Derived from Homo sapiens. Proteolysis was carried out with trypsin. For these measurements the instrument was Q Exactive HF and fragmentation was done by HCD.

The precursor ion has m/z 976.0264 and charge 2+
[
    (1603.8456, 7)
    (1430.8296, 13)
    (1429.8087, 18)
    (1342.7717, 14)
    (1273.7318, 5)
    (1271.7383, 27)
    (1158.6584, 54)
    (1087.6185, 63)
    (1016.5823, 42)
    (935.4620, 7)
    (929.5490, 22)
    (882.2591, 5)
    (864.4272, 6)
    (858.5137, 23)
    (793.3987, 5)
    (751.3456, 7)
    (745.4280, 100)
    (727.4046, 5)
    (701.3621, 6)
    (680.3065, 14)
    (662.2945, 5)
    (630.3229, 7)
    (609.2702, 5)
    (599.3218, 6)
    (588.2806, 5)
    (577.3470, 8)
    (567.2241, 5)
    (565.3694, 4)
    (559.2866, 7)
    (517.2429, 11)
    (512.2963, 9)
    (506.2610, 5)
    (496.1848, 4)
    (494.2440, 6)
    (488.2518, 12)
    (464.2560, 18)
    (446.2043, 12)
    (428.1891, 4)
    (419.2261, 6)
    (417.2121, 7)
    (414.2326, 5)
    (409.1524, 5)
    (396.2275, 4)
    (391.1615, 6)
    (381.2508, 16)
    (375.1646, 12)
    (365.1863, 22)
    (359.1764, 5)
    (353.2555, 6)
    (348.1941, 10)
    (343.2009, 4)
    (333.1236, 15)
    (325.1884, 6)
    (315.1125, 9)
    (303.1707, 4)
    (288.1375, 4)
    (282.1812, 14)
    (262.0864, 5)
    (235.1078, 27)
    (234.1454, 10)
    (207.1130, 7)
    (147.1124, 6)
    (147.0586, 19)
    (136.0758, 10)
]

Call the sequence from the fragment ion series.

The precursor, m/z 976.0264 with charge state 2+, has neutral mass 1950.038 Da.

From the C-terminus, the y series, with water plus one proton (19.018) as its origin:
y1 147.1124: +128.0946 = K
y2 234.1454: +87.0330 = S
y3 365.1863: +131.0409 = M
y4 464.2560: +99.0697 = V
y ion 745.4280: +281.1720 = an open gap
y ion 858.5137: +113.0857 = L/I
y ion 929.5490: +71.0353 = A
y ion 1016.5823: +87.0333 = S
y ion 1087.6185: +71.0362 = A
y ion 1158.6584: +71.0399 = A
y ion 1271.7383: +113.0799 = L/I
y ion 1342.7717: +71.0334 = A
y ion 1429.8087: +87.0370 = S
y ion 1603.8456: +174.0369 = an open gap
From the last y ion to the whole peptide (MH+): 347.20 = an open gap

b ladder from the N-terminus, baseline proton = 1.007:
b2 235.1078: +234.1005 = a gap, perhaps A + Y, or F + S, or H + P
b3 348.1941: +113.0863 = L/I
b5 609.2702: +261.0761 = a gap, perhaps C(+57.02) + T, or M(+15.99) + N
b6 680.3065: +71.0363 = A
b7 793.3987: +113.0922 = L/I
b8 864.4272: +71.0285 = A
b9 935.4620: +71.0348 = A

Partial sequence: [234.1005]L[174.0369]SALAASAL[281.1720]VMSK. Each L may be isoleucine.

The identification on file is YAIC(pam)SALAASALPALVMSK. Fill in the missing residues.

The gap of 234.1005 is YA, calculated 234.100.
The gap of 174.0369 is C(pam), calculated 174.046.
The gap of 281.1720 is PAL, calculated 281.174.
Whole peptide: calculated 1950.032 Da, measured 1950.038.

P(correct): 0.90
Peak identities: 147.11 y1, 234.15 y2, 365.19 y3, 464.26 y4, 745.43 y7, 858.51 y8, 929.55 y9, 1016.58 y10, 1087.62 y11, 1158.66 y12, 1271.74 y13, 1342.77 y14, 1429.81 y15, 1603.85 y16, 235.11 b2, 348.19 b3, 609.27 b5, 680.31 b6, 793.40 b7, 864.43 b8, 935.46 b9, 662.29 b6-H2O, 207.11 a2, 262.09 int C(pam)S, 282.18 int ALP, 288.14 int IC(pam), 315.11 int C(pam)SA-H2O, 333.12 int C(pam)SA, 359.18 int AIC(pam), 381.25 int PALV, 446.20 int AIC(pam)S, 599.32 int PALVMS, 136.08 immonium Y